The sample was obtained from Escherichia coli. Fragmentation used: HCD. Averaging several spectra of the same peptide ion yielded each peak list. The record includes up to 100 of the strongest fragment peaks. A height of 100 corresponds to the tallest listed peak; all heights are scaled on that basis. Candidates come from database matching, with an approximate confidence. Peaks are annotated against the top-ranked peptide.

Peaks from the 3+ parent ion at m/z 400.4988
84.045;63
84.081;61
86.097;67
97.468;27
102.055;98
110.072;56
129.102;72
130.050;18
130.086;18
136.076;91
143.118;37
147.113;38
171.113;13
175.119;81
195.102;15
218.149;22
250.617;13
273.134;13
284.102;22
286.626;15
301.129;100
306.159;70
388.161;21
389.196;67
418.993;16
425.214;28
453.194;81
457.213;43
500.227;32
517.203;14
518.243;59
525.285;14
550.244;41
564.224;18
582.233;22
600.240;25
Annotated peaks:
mz,ion
175.12,y1+
306.16,y2+
453.19,y3+
582.23,y4+
301.13,b2+
388.16,b3+
517.20,b4+
389.20,y3-CH4SO+
518.24,y4-CH4SO+
564.22,y4-H2O+
600.24,b5-H2O+
273.13,a2+
84.05,Imm-E-H2O
102.06,Imm-E
110.07,Imm-H
136.08,Imm-Y
ID: YHSETEM(+15.99)MR - fair, 65%; else YHSETEMM(+15.99)R - speculative, 35%
Localization is not certain.
Protein: Glycine dehydrogenase (decarboxylating) (gcvP, P33195)
Organism: Escherichia coli